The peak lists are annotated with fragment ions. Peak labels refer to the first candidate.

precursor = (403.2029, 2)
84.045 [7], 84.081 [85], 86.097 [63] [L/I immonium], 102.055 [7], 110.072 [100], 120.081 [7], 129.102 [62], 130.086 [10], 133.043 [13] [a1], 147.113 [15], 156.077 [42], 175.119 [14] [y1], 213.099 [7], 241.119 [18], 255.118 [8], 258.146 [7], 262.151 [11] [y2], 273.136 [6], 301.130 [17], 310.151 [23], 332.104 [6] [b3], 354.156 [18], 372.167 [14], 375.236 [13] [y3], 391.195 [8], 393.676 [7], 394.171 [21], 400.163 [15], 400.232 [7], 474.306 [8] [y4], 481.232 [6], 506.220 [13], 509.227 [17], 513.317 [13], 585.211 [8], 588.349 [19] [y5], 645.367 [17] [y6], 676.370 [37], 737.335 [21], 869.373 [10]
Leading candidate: C[Carbamidomethyl]GNVISR - 0.99
Formula: C31H56N12O11S
Calculated mass: 804.3912 Da
Share of listed intensity explained: 21%

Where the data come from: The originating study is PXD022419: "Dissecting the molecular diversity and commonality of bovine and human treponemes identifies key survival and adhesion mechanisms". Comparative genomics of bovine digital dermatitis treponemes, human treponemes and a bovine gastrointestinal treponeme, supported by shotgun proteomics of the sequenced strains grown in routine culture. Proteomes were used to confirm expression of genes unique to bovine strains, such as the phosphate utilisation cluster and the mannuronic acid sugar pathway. Sample details: organism: Treponema phagedenis; material: cell pellet. Digestion protease: trypsin. MS/MS acquired on Q Exactive.